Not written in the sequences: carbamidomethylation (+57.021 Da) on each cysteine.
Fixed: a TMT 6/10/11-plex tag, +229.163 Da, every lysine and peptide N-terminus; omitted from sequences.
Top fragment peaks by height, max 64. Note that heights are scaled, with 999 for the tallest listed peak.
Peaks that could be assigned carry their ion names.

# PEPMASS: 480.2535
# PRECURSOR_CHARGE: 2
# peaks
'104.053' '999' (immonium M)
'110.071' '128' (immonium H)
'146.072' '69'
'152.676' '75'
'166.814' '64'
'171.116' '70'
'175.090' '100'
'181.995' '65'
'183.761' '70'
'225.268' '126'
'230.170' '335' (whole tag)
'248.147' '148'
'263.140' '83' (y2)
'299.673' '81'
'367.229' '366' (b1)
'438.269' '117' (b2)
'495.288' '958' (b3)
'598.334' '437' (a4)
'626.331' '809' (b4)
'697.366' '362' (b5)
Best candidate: HAGMAML
Probability: 95%
Next best: -
Chemical formula: C38[13C]4H71N10[15N]O10S2; Monoisotopic mass: 958.4931 Da; From protein: Activin receptor type-2A (ACVR2A, P27037); Protein positions: 448-454; Taxon: Homo sapiens; Peptide ends: one end was not made by the enzyme

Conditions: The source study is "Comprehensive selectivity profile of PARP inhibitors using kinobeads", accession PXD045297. Source species: Homo sapiens. Sample conditions: material: lysate mix of HEK293, K-562, HepG2 cells and placenta; method: kinobeads pull-down, TMT labelled. Enzyme used for proteolysis: trypsin.